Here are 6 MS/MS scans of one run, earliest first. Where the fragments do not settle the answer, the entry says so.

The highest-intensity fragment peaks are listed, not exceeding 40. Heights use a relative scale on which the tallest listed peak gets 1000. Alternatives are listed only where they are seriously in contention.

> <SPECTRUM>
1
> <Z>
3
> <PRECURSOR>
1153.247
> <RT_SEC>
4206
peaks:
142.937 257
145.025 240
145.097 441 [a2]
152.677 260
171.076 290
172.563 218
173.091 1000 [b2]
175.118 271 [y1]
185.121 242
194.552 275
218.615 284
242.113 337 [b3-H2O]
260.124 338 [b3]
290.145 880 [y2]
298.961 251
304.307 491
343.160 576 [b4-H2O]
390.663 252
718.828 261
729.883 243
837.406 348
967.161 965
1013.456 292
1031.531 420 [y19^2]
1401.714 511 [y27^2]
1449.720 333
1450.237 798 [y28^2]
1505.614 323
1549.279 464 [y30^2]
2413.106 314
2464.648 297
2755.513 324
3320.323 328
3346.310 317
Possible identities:
1) TASTPTPPQ[+0.9840]TGGGLEPQANGETPQVAVIVRPDDR	0.50

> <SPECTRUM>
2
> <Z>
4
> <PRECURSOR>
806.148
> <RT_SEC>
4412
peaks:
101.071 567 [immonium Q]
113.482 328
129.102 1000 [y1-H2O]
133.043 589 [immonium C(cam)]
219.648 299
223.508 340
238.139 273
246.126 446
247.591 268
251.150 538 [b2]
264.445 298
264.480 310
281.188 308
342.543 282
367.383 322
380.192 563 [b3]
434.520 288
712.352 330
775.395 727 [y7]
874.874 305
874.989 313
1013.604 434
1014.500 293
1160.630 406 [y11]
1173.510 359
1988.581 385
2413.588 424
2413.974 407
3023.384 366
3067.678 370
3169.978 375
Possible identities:
1) LHEPYASSQC[+57.0215]IASPNFGTVSGLKPASMLEK selected as M+2	0.50
2) LHEPYASSQC[+57.0215]IASPN[+0.9840]FGTVSGLKPASMLEK selected as M+1	0.05
The 1 Da shift has two readings: isotope or deamidation.

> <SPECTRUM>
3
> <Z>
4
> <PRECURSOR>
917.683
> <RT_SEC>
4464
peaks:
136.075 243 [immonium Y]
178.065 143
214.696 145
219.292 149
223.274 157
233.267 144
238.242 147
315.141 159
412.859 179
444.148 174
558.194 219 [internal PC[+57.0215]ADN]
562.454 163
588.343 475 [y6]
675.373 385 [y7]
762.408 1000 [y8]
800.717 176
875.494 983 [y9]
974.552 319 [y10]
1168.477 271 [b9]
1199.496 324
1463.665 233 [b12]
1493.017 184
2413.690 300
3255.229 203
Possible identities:
1) EAMEHPYFYPVVKEQSQPC[+57.0215]ADNAVLSSGLTAAR selected as M+2	0.40
2) EAMEHPYFYPVVKEQSQPC[+57.0215]ADN[+0.9840]AVLSSGLTAAR selected as M+1	0.10
The 1 Da shift has two readings: isotope or deamidation.

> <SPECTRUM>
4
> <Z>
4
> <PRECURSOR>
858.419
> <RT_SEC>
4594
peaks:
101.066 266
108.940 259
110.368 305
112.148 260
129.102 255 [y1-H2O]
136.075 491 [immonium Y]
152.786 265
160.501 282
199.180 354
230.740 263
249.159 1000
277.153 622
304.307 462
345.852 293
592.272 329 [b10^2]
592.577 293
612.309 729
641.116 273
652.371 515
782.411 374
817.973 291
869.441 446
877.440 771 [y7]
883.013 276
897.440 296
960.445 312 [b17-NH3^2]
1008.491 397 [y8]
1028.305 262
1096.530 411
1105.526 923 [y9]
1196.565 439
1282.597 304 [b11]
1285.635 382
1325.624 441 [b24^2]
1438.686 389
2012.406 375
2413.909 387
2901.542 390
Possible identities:
1) RQHESTIESDVPIDVETVTSTPMPLYDNQK selected as M+1	0.60

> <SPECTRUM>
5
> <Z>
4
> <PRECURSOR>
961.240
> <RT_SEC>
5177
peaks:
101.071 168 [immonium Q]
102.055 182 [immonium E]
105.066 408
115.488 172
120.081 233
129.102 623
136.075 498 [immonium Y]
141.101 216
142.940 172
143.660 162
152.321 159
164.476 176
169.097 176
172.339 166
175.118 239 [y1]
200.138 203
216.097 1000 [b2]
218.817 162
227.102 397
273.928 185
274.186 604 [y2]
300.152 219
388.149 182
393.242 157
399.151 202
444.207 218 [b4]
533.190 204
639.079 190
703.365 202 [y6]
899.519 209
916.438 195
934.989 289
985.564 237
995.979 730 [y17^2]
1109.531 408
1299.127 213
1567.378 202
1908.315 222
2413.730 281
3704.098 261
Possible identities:
1) SQLDILSLLKQESPAPEPPTQHSYTYNVSNLDVR selected as M+2	0.55

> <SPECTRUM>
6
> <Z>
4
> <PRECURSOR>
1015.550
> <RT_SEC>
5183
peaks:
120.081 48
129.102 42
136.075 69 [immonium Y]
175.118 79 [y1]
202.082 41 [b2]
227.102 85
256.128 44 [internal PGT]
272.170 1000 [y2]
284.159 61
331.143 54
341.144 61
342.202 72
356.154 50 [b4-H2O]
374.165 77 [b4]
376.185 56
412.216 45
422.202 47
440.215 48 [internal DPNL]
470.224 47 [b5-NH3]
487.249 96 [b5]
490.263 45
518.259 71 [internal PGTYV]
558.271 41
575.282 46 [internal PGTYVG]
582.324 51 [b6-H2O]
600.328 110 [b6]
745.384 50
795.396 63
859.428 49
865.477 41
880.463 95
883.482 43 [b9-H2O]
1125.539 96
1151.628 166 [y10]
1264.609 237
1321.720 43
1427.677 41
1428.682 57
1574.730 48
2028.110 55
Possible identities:
1) NSTALISTIPGTYVGVANPVPASLLLNKDPNLGLNRDPR selected as M+1	0.40
2) NSTALISTIPGTYVGVANPVPASLLLN[+0.9840]KDPNLGLNRDPR	0.10
The 1 Da shift has two readings: isotope or deamidation.

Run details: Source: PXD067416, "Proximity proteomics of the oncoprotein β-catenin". Derived from Homo sapiens. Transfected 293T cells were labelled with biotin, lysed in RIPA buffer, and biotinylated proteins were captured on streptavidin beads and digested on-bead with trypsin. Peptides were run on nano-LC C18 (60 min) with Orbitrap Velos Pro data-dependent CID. Experimental condition: strain: HEK293T; material: cells, streptavidin pull-down of biotinylated proteins; treatment: biotin; dose: 500 µM biotin; time: 0.5 h biotin labelling; medium: DMEM with 10% fetal bovine serum. Digest: trypsin. Data were collected with HCD fragmentation on LTQ Orbitrap Velos.